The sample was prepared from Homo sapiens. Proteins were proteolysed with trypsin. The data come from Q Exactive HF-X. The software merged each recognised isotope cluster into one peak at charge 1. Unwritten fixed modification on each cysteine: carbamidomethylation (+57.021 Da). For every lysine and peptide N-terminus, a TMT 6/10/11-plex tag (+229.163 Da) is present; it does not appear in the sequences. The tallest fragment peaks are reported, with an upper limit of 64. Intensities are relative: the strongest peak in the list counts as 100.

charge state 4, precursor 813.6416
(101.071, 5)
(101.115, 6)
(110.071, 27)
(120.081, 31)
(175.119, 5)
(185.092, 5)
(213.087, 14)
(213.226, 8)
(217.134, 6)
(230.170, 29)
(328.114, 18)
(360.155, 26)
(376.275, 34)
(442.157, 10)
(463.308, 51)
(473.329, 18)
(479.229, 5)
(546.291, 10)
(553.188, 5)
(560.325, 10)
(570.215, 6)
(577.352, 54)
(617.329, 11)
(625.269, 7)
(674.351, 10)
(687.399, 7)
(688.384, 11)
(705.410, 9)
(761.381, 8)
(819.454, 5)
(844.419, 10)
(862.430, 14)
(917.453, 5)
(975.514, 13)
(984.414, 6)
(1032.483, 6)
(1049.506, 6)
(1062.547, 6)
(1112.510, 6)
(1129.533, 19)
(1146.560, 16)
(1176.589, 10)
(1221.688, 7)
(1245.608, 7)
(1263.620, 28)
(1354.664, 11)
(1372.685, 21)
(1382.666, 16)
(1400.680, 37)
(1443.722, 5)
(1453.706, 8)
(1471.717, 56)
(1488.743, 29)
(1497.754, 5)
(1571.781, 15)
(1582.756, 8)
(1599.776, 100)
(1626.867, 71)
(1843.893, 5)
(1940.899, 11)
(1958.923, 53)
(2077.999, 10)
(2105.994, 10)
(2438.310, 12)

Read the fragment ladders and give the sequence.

With a charge of 4+, the precursor at m/z 813.6416 amounts to 3250.537 Da as a neutral molecule.

y fragments, read from the C-terminus, starting with one water and one proton (19.018):
y1 376.275: +357.257 = K(+229.16)
y2 463.308: +87.033 = S
y3 577.352: +114.044 = N
y4 705.410: +128.058 = Q
y5 819.454: +114.044 = N
y7 1049.506: +230.052 = possibly D + D
y8 1146.560: +97.054 = P
Beyond the last y ion, up to the whole peptide (MH+): 2104.98 = unidentified residues

b ions: N-terminus first, starting mass one proton (1.007):
b 546.291: +545.284 = a gap that could be C(+57.02) + R, after taking off the terminal +229.16
b 617.329: +71.038 = A
b 674.351: +57.022 = G
b 761.381: +87.030 = S
b 862.430: +101.049 = T
b 975.514: +113.084 = L/I
b 1062.547: +87.033 = S
b 1176.589: +114.042 = N
b 1263.620: +87.031 = S
b 1400.680: +137.060 = H
b 1471.717: +71.037 = A
b 1599.776: +128.059 = Q
b 1843.893: +244.117 = a gap that could be F + P, or L/I + M
b 1958.923: +115.030 = D
b 2105.994: +147.071 = F

So far the sequence reads [545.284 Da]AGSTLSNSHAQ[244.117 Da]DFP[230.052 Da]NQNSK, with masses in place of the unread parts. L stands for leucine or isoleucine, which have the same mass.

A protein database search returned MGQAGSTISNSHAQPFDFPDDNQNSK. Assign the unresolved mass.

[+229.1629]-MGQ weighs 545.283, for the gap of 545.284.
PF weighs 244.121, for the gap of 244.117.
DD weighs 230.054, for the gap of 230.052.
Whole peptide: calculated 3250.535 Da, measured 3250.537.

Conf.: 99%
Fragment annotation: 101.071 [imm Q], 110.071 [imm H], 120.081 [imm F], 185.092 [internal-PD-CO], 213.087 [internal-PD], 230.170 [tag ion], 328.114 [internal-PDD], 360.155 [internal-PFD], 376.275 [y1], 442.157 [internal-PDDN], 463.308 [y2], 546.291 [b3], 560.325 [y3-NH3], 570.215 [internal-PDDNQ], 577.352 [y3], 617.329 [b4], 674.351 [b5], 687.399 [y4-H2O], 688.384 [y4-NH3], 705.410 [y4], 761.381 [b6], 819.454 [y5], 844.419 [b7-H2O], 862.430 [b7], 917.453 [y6-NH3], 975.514 [b8], 1032.483 [y7-NH3], 1049.506 [y7], 1062.547 [b9], 1129.533 [y8-NH3], 1146.560 [y8], 1176.589 [b10], 1245.608 [b11-H2O], 1263.620 [b11], 1372.685 [a12], 1382.666 [b12-H2O], 1400.680 [b12], 1443.722 [a13], 1453.706 [b13-H2O], 1471.717 [b13], 1571.781 [a14], 1582.756 [b14-NH3], 1599.776 [b14], 1843.893 [b16], 1940.899 [b17-H2O], 1958.923 [b17], 2077.999 [a18], 2105.994 [b18]